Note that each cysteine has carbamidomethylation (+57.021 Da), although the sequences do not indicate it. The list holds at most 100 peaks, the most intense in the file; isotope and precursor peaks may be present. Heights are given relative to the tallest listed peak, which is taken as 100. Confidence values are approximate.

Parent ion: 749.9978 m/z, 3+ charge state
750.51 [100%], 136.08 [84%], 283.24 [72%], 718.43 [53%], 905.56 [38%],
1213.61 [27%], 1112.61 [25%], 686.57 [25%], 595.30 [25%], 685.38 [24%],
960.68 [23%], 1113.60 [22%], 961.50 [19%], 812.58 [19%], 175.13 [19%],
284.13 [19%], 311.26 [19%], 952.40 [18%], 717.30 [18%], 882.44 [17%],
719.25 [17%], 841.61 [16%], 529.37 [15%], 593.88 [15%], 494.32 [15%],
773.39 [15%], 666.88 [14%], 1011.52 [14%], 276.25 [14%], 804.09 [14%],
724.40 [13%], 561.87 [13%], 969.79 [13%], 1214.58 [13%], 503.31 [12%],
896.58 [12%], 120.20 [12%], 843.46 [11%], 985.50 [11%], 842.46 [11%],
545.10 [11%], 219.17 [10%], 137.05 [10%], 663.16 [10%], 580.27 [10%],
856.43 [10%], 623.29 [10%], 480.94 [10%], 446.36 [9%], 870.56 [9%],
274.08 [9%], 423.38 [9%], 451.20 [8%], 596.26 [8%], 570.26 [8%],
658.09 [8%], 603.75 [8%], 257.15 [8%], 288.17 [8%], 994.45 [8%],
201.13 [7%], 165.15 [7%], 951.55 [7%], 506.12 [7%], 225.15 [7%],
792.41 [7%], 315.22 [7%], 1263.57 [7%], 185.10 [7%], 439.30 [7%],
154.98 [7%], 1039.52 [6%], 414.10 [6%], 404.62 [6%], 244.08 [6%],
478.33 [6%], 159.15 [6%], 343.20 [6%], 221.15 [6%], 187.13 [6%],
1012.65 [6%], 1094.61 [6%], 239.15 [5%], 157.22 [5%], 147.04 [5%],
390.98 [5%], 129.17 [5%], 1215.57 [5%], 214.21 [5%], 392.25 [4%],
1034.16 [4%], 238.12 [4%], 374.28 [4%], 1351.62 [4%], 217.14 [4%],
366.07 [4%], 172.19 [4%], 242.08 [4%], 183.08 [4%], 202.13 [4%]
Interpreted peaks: 175.13 y1, 274.08 y2, 219.17 y3++, 494.32 y4, 623.29 y5, 724.40 y6, 882.44 y8, 1011.52 y9, 1112.61 y10, 1213.61 y11, 451.20 y12+++, 812.58 y15++, 905.56 y17++, 969.79 y18++, 311.26 b2, 439.30 b3, 157.22 y1-H2O, 257.15 y2-NH3, 994.45 y9-NH3, 1094.61 y10-H2O, 896.58 y17-H2O++, 1034.16 y19-H2O++, 283.24 a2, 120.20 Imm-F, 136.08 Imm-Y, 1012.65 y9 13C, 1113.60 y10 13C, 1214.58 y11 13C
Proposed sequence: YFQADGESHTTEGTTEGYVR, very high
Elemental formula: C96H138N26O37; Bonds covered: 14 of 19; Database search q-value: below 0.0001; Residues whose order the peaks leave open: Y1-F2, A4-D5, G6-S8, G13-T14

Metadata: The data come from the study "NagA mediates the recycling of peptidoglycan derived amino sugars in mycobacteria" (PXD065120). The sample is from Mycolicibacterium smegmatis. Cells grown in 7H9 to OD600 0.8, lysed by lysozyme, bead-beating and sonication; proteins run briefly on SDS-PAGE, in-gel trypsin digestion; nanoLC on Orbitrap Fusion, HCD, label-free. Experimental condition: material: whole cells; medium: Middlebrook 7H9; time: mid-exponential phase (OD600 0.8); genotype: nagA deletion mutant. Proteins were digested with trypsin. The measurements were made on Orbitrap Fusion. Low-resolution MS/MS; allow 0.5 m/z on fragment masses.